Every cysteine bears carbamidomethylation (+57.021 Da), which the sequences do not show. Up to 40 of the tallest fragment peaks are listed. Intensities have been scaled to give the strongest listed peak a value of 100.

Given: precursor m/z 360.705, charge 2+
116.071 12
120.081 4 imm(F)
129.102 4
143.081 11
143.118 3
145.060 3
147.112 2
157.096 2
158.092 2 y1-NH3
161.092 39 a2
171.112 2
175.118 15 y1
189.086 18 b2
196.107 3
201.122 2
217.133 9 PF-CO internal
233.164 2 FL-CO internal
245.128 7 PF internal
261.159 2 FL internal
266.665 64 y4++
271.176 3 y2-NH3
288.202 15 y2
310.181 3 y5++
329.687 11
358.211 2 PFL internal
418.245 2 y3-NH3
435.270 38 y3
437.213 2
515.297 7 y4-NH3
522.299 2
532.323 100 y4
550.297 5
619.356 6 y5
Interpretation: TSPFLR
Estimated confidence: very strong, 99%
PTMs: none
Share of listed intensity explained: 84%
From protein: Transmembrane protease serine 13 (TMPRSS13, Q9BYE2)
Neutral mass: 719.395 Da

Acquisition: The origin of the sample is Homo sapiens. Enzyme: trypsin. The method of fragmentation was HCD.